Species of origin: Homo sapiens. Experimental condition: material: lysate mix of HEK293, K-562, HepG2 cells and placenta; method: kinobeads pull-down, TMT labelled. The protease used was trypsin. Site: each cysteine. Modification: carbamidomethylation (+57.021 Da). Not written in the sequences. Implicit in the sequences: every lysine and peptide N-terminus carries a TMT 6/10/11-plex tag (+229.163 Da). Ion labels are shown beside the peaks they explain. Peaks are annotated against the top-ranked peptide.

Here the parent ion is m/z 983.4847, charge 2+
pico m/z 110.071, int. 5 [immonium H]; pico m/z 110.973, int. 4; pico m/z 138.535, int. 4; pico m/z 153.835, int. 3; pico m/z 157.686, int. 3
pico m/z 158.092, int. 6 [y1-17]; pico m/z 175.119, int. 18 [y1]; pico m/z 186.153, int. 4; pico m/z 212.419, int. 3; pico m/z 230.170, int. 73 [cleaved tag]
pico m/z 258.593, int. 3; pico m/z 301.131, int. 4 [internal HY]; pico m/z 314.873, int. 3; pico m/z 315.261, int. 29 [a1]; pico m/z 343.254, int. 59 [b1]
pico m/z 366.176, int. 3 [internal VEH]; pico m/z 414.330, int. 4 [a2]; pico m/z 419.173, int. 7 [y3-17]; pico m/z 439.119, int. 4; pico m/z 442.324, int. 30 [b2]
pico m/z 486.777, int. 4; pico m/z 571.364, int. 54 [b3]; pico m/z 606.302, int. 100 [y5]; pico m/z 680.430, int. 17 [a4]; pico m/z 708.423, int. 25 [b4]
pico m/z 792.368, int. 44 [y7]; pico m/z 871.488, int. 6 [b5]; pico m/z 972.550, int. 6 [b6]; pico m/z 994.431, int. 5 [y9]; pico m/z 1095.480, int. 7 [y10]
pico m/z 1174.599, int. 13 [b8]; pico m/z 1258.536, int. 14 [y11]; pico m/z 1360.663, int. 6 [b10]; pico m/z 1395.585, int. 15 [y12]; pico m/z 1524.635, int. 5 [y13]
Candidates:
#1 LVEHYTSDADGLCTR (confidence 0.99)
Monoisotopic mass: 1964.9465 Da
Intensity explained: 94%
Cleavages seen: 9 of 14